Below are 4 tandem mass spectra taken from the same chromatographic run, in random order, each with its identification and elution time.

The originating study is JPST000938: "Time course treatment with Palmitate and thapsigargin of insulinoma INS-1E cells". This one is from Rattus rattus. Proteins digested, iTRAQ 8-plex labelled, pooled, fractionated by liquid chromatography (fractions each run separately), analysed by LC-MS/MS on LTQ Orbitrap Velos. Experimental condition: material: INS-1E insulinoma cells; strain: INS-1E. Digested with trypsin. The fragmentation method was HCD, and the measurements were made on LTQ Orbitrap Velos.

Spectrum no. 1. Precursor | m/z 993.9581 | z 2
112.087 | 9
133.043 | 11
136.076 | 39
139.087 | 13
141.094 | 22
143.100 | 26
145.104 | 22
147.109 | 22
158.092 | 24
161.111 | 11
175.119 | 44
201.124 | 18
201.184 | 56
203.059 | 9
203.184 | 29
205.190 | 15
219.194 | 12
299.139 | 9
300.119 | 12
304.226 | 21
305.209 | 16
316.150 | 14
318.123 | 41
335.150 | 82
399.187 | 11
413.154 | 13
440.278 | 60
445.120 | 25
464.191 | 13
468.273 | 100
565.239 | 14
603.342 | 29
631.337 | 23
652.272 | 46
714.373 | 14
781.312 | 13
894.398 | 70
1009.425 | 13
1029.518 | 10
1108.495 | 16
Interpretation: (+304.21)-YYM(+15.99)TVDIESTEC(+57.02)R
Confidence: 99%
Close rivals: none
Explained peaks:
  468.27 b1
  335.15 y2
  894.40 y7
  440.28 a1
  652.27 y5
  175.12 y1
  318.12 y2-NH3
  136.08 imm(Y)
  603.34 a2
  158.09 y1-NH3
  631.34 b2
  201.12 TV internal
  305.21 intact tag
  1108.50 y9
  316.15 TVD internal
  714.37 b3-CH4SO
  565.24 y4
  464.19 y3
  1009.43 y8
  781.31 y6
  133.04 imm(C(cam))
  1029.52 b6-CH4SO
  112.09 imm(R-NH3)
Recorded at 42.1 min

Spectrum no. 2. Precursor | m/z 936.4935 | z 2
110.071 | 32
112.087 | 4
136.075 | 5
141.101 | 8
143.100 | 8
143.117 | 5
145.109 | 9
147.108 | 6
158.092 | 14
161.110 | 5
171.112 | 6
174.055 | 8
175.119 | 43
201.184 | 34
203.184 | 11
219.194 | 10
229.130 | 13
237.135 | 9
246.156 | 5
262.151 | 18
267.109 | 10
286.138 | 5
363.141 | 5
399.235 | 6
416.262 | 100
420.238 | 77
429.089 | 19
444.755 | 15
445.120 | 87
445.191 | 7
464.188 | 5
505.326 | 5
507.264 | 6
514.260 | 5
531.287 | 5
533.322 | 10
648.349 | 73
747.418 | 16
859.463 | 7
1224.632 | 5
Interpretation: (+304.21)-DLDVHENTIDGLAR
Confidence: 99%
Close rivals: none
Explained peaks:
  416.26 y4
  420.24 b1
  648.35 b3
  175.12 y1
  110.07 imm(H)
  747.42 b4
  158.09 y1-NH3
  229.13 y2-NH3
  533.32 b2
  267.11 HE internal
  237.14 VH internal
  859.46 y8
  399.24 y4-NH3
  171.11 GL internal
  143.12 GL-CO internal
  531.29 y5
  246.16 y2
  1224.63 y11
  505.33 a2
  286.14 IDG internal
  514.26 y5-NH3
  112.09 imm(R-NH3)
Recorded at 41.2 min

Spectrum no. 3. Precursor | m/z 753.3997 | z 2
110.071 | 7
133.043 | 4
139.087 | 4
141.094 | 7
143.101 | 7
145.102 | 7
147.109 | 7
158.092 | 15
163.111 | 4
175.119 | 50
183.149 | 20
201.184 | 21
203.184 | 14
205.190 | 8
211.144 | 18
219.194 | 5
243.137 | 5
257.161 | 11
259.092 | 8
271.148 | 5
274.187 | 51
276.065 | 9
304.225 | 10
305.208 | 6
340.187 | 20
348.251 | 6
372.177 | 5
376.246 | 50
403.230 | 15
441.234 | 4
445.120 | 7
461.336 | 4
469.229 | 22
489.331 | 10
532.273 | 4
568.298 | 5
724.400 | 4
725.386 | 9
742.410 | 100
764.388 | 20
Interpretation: (+304.21)-ALC(+57.02)DPLEEVR
Confidence: 99%
Close rivals: none
Explained peaks:
  742.41 y6
  274.19 y2
  376.25 b1
  175.12 y1
  469.23 PLEE internal
  183.15 PL-CO internal
  340.19 PLE internal
  764.39 b4
  211.14 PL internal
  158.09 y1-NH3
  403.23 y3
  257.16 y2-NH3
  489.33 b2
  725.39 y6-NH3
  276.07 C(+57.02)D internal
  259.09 EE internal
  305.21 intact tag
  348.25 a1
  243.14 LE internal
  568.30 PLEEV internal
  372.18 LEE internal
  532.27 y4
  461.34 a2
  724.40 y6-H2O
  133.04 imm(C(cam))
Recorded at 47.1 min

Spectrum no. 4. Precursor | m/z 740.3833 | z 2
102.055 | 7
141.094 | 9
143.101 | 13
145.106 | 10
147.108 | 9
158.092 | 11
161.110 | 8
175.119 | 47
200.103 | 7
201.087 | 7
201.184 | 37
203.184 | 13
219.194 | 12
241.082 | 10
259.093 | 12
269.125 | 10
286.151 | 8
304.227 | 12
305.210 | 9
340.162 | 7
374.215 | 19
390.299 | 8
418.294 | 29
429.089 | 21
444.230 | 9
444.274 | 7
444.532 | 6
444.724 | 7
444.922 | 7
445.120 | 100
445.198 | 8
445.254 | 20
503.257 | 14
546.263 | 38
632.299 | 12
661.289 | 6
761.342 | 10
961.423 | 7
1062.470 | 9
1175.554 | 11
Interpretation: (+304.21)-LTAEEEEAQR
Confidence: 99%
Close rivals: none
Explained peaks:
  175.12 y1
  418.29 b1
  374.22 y3
  503.26 y4
  632.30 y5
  158.09 y1-NH3
  761.34 y6
  1062.47 y9
  305.21 intact tag
  390.30 a1
  286.15 y2-NH3
  961.42 y8
  102.06 imm(E)
Recorded at 24.4 min